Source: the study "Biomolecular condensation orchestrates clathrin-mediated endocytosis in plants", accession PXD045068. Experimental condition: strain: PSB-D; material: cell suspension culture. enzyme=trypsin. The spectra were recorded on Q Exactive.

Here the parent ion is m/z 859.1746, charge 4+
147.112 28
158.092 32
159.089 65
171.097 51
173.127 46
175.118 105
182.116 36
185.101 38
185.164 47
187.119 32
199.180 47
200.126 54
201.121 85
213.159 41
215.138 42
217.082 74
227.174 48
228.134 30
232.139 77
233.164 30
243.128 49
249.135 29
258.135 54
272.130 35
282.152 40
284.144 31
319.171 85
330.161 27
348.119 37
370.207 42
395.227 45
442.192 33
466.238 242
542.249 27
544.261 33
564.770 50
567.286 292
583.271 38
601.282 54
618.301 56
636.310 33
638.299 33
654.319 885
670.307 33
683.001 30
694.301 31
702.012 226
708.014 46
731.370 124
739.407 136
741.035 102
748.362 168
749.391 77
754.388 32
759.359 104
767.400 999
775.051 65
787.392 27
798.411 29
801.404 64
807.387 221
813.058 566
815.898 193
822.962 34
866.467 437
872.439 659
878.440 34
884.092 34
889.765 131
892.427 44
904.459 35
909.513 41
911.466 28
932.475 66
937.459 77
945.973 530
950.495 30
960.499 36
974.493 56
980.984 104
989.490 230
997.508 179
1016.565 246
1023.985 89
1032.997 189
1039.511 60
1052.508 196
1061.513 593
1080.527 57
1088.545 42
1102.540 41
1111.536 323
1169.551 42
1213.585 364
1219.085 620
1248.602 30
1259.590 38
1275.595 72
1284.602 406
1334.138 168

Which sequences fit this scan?
RDTFLDKDHFNQLLFSSGVTDMVLSTFSGR, 0.99

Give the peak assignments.
y1 175.118 | y2 232.139 | y3 319.171 | y4 466.238 | y5 567.286 | y5 2+ 284.144 | y6 654.319 | y7 767.400 | y8 866.467 | y9 997.508 | y11 1213.585 | b2 272.130 | b6 748.362 | b9 2+ 564.770 | b10 1275.595 | b10 2+ 638.299 | b12 2+ 759.359 | b13 2+ 815.898 | b13 3+ 544.261 | b14 2+ 872.439 | b15 2+ 945.973 | b16 2+ 989.490 | b17 2+ 1032.997 | b18 2+ 1061.513 | b18 3+ 708.014 | b19 3+ 741.035 | b21 2+ 1219.085 | b21 3+ 813.058 | b22 2+ 1284.602 | b23 2+ 1334.138 | b23 3+ 889.765 | y1-NH3 158.092 | y6-H2O 636.310 | y7-H2O 749.391 | b13-NH3 2+ 807.387 | b15-NH3 2+ 937.459 | b16-NH3 2+ 980.984 | b18-H2O 2+ 1052.508 | b19-NH3 2+ 1102.540 | internal-VT-CO 173.127 | internal-VL-CO 185.164 | internal-LL-CO 199.180 | internal-VT 201.121 | internal-VL 213.159 | internal-DT 217.082 | internal-LL 227.174 | internal-TDM 348.119

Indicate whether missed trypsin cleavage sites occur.
The chain stayed uncut after R1 and K7, which makes 2.

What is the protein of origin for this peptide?
DNA-directed RNA polymerase I subunit 1 (NRPA1, Q9SVY0), residues 658 to 687; it is shared, with other genes numbering 3.

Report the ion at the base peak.
The ion y7 accounts for m/z 767.400: the last 7 residues (LSTFSGR), charge 1+.

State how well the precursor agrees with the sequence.
Theory gives m/z 859.1766; the error is then -2.3 ppm.